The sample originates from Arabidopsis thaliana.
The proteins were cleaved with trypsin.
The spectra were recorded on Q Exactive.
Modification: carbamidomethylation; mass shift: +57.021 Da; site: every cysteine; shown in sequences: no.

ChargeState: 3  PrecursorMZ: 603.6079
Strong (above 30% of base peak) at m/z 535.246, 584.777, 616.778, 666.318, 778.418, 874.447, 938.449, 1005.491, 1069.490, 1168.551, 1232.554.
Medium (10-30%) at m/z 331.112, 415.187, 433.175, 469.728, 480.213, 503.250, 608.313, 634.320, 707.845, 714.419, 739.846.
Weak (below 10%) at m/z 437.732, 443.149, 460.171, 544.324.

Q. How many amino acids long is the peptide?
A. It has 15 residues.

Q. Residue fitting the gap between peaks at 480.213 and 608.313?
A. The gap comes to 128.100. The residue that fits is lysine (K), residue mass 128.095.

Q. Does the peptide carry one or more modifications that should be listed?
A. Yes, record oxidation on M13.

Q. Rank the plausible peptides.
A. {"DNTFVYMCGLKGM(ox)EK": 0.99}

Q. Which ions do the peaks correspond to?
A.
* 469.728 = y8²⁺
* 480.213 = y4
* 503.250 = y9-CH4SO²⁺
* 535.246 = y9²⁺
* 608.313 = y5
* 616.778 = y10²⁺
* 634.320 = y11-CH4SO²⁺
* 666.318 = y11²⁺
* 707.845 = y12-CH4SO²⁺
* 714.419 = y7-CH4SO
* 739.846 = y12²⁺
* 778.418 = y7
* 874.447 = y8-CH4SO
* 938.449 = y8
* 1005.491 = y9-CH4SO
* 1069.490 = y9
* 1168.551 = y10-CH4SO
* 1232.554 = y10

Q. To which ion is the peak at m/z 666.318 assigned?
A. That's y11²⁺ at m/z 666.318, in other words the last 11 residues (VYMCGLKGMEK), charge 2+.